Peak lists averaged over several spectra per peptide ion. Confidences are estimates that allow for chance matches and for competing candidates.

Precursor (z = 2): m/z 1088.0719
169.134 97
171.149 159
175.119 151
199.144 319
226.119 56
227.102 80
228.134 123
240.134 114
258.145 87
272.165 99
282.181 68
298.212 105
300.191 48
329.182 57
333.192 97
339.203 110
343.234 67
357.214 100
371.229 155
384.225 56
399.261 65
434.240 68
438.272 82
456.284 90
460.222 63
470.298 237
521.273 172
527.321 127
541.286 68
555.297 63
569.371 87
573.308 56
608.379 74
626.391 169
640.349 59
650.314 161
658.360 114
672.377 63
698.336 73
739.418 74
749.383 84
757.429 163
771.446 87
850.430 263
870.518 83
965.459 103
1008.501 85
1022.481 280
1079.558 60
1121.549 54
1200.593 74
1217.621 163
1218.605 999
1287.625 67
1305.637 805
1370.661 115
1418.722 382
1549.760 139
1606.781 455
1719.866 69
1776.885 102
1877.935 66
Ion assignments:
- a2, 171.15
- b2, 199.14
- internal GLG, 228.13
- internal VTG-H2O, 240.13
- internal VTG, 258.15
- internal TGL, 272.17
- internal VVT-H2O, 282.18
- b3, 298.21
- internal VVT, 300.19
- internal TGLG, 329.18
- y2, 333.19
- internal VVTG, 357.21
- internal VTGL, 371.23
- b4, 399.26
- y3, 434.24
- b5-H2O, 438.27
- b5, 456.28
- y4, 521.27
- b6, 569.37
- b7-H2O, 608.38
- b7, 626.39
- y5, 650.31
- b8-H2O, 739.42
- y6, 749.38
- b8, 757.43
- y7, 850.43
- b9, 870.52
- y8, 965.46
- y9, 1022.48
- parent-NH3(2+), 1079.56
- y10, 1121.55
- y11-H2O, 1200.59
- y11, 1218.61
- y12-H2O, 1287.63
- y12, 1305.64
- y13, 1418.72
- y14, 1549.76
- y15, 1606.78
- y16, 1719.87
- y17, 1776.89
- y18, 1877.94
Best candidate: VVVTGLGMLSPVGN(deam)TVESTWK - 0.99
Modified residues: deamidation on N14; Elemental formula: C97H159N23O31S; Calculated mass: 2174.1293 Da; Explained intensity: 77%; Protein: 3-oxoacyl-[acyl-carrier-protein] synthase 2 (fabF, P0AAI5); Location: 6-26; Order not fixed by the main ion series: W20-K21

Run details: Biological source: Escherichia coli. The spectra were recorded with HCD fragmentation.